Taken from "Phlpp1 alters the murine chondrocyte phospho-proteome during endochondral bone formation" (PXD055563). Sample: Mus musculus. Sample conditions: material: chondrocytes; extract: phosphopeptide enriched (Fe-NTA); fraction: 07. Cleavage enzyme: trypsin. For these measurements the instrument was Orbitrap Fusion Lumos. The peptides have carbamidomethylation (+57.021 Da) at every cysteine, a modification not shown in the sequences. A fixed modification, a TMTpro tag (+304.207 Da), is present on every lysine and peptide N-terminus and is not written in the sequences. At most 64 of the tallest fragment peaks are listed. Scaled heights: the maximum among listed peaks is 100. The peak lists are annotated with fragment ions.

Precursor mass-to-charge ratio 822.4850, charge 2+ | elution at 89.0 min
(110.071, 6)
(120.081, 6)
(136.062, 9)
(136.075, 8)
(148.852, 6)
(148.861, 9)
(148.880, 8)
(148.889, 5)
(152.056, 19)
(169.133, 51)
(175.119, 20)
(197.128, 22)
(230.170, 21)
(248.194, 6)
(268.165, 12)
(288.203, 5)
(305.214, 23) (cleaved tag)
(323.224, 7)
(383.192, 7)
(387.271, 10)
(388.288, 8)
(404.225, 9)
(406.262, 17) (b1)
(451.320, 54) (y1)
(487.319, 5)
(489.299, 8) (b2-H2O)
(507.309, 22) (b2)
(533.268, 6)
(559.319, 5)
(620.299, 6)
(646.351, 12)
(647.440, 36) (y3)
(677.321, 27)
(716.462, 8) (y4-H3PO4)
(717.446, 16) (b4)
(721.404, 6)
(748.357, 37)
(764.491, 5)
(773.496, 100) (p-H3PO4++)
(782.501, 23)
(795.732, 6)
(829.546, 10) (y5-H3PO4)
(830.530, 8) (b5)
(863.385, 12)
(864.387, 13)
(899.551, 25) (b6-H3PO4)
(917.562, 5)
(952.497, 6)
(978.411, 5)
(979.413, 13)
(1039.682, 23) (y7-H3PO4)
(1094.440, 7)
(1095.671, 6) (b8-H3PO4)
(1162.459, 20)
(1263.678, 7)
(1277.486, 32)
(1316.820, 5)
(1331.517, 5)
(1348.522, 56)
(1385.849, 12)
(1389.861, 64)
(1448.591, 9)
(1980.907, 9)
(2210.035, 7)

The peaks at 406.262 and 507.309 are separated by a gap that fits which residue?
The residue mass of threonine (T) is 101.048, which matches the gap of 101.047.

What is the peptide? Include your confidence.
{"TTPLLS(+79.97)PVK": "99%"}

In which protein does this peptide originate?
Ankyrin repeat and LEM domain-containing protein 2 (Ankle2, Q6P1H6), residues 270 to 278.

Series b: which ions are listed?
b1, b2, b4 and b5.

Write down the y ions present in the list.
y1 and y3.